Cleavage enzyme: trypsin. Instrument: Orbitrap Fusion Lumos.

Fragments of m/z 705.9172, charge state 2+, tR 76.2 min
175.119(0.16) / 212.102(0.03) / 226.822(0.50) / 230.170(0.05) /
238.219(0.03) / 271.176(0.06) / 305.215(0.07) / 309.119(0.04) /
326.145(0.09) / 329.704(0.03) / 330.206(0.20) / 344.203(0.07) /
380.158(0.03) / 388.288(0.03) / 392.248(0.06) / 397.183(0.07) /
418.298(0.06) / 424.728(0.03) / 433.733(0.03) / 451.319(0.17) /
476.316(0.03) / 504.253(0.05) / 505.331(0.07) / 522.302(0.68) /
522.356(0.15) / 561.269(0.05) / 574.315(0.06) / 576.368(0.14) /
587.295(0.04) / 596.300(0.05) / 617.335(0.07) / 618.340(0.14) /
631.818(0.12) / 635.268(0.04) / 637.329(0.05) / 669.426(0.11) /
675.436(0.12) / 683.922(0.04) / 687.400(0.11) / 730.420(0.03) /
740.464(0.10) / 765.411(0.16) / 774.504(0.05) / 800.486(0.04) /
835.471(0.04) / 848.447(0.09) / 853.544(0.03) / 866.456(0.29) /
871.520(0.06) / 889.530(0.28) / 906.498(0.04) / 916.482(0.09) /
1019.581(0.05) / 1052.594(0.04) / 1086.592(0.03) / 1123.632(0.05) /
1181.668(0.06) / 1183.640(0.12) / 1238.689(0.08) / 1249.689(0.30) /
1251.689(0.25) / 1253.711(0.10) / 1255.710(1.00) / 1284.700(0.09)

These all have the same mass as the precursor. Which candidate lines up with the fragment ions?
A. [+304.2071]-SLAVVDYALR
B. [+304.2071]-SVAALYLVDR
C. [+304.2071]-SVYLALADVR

A, sequence [+304.2071]-SLAVVDYALR. Matched b and y ions per candidate: 14 for A, 3 for B and 3 for C.

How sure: secure
What each peak is: 522.302 -> y4; 889.530 -> b6; 175.119 -> y1; 576.368 -> b3; 675.436 -> b4; 505.331 -> b2; 305.215 -> cleaved tag; 392.248 -> b1; 271.176 -> y2-NH3; 871.520 -> b6-H2O; 774.504 -> b5; 637.329 -> y5; 1019.581 -> y9; 1123.632 -> b8; 906.498 -> y8; 1052.594 -> b7; 835.471 -> y7